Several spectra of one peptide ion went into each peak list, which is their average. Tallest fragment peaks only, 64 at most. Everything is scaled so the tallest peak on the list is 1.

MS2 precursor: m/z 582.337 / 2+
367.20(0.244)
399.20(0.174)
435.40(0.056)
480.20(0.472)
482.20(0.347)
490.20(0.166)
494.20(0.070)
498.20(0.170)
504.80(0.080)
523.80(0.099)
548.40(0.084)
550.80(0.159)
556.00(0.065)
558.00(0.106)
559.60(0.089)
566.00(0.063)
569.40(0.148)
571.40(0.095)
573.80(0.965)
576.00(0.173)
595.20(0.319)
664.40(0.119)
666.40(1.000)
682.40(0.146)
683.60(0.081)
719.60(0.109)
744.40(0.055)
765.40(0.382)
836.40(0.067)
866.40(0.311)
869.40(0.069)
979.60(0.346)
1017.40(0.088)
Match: ALLTVALDGYK - very high
Formula: C54H90N12O16
Calculated monoisotopic mass: 1162.6598 Da
Share of listed intensity explained: 66%
Cleavages seen: 8 of 10
Assignments:
367.20(0.244) = y3
399.20(0.174) = b4
435.40(0.056) = unknown
480.20(0.472) = b5-18
482.20(0.347) = y4
490.20(0.166) = y9^2+
494.20(0.070) = unknown
498.20(0.170) = b5
504.80(0.080) = unknown
523.80(0.099) = unknown
548.40(0.084) = unknown
550.80(0.159) = unknown
556.00(0.065) = unknown
558.00(0.106) = unknown
559.60(0.089) = unknown
566.00(0.063) = unknown
569.40(0.148) = b6
571.40(0.095) = unknown
573.80(0.965) = unknown
576.00(0.173) = unknown
595.20(0.319) = y5
664.40(0.119) = b7-18
666.40(1.000) = y6
682.40(0.146) = b7
683.60(0.081) = b7 isotope
719.60(0.109) = unknown
744.40(0.055) = unknown
765.40(0.382) = y7
836.40(0.067) = b9-18
866.40(0.311) = y8
869.40(0.069) = unknown
979.60(0.346) = y9
1017.40(0.088) = b10

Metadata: The material is from Danio rerio. The fragmentation method was CID. Fragment masses are of low resolution, good to about 0.5 m/z.